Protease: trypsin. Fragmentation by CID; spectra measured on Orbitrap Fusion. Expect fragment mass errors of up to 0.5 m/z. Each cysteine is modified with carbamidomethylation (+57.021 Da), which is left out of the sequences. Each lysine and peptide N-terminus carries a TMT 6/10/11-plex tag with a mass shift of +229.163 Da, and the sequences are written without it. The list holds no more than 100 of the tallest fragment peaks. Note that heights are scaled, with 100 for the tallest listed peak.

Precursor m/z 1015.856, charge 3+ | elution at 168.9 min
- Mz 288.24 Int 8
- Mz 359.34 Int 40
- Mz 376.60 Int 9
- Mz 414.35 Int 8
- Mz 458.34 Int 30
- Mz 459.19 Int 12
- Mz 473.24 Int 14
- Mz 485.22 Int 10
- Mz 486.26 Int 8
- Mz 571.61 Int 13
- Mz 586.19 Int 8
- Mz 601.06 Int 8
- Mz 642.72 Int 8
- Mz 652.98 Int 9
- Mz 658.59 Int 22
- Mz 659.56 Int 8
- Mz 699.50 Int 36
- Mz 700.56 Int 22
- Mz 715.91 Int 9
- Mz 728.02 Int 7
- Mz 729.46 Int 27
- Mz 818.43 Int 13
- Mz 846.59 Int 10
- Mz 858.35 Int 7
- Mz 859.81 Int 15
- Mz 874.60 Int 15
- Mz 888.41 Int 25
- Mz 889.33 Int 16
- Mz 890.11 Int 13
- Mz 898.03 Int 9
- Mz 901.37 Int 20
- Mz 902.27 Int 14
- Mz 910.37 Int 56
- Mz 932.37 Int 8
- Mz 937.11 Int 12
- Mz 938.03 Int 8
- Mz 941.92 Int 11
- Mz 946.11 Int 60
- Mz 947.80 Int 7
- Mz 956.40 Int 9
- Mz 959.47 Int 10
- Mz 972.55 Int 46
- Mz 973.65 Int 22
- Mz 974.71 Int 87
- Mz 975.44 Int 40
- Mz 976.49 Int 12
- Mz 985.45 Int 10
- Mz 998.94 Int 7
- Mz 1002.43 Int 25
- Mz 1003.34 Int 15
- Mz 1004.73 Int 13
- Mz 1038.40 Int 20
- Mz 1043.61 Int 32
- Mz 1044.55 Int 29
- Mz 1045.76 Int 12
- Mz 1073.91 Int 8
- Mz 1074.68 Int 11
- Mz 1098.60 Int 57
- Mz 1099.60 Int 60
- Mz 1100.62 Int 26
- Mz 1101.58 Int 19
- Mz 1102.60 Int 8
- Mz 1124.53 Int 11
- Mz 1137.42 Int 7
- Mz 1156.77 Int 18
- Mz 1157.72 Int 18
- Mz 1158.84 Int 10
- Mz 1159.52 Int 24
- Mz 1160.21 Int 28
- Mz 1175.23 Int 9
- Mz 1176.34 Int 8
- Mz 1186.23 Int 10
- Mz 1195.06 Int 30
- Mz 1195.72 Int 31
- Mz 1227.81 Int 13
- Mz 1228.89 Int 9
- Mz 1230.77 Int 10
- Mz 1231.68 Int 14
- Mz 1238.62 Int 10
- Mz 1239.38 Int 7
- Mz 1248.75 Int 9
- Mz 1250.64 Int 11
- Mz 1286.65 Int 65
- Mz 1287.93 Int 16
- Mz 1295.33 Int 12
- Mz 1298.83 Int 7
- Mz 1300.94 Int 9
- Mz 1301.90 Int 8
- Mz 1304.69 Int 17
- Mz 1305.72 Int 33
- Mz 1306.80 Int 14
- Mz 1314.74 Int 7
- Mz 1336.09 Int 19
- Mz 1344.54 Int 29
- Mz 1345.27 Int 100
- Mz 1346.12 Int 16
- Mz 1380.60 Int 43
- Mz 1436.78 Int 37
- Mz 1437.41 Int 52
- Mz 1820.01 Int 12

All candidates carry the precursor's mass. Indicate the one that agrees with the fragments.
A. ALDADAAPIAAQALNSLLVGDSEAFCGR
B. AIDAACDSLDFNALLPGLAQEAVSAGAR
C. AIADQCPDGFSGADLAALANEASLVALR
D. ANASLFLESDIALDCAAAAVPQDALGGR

C, AIADQCPDGFSGADLAALANEASLVALR. The number of matched b and y ions is 1 for A, 5 for B, 21 for C and 4 for D.

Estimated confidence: high, 99%
Assigned peaks: {"y(2)": 288.24, "y(3)": 359.34, "y(4)": 458.34, "y(6)": 658.59, "y(7)": 729.46, "y(9)": 972.55, "y(10)": 1043.61, "y(11)": 1156.77, "y(12)": 1227.81, "y(13)": 1298.83, "b(2)": 414.35, "b(3)": 485.22, "b(6)": 888.41, "b(7)": 985.45, "b(9)": 1157.72, "b(10)": 1304.69, "b(15)(2+)": 874.60, "b(16)(2+)": 910.37, "b(22)(2+)": 1195.06, "b(10)-18": 1286.65, "y(23)(2+) or b(21)(2+)": 1159.52, "y(4)+i": 459.19, "y(6)+i": 659.56, "b(6)+i": 889.33, "b(9)+i": 1158.84, "y(12)+i": 1228.89}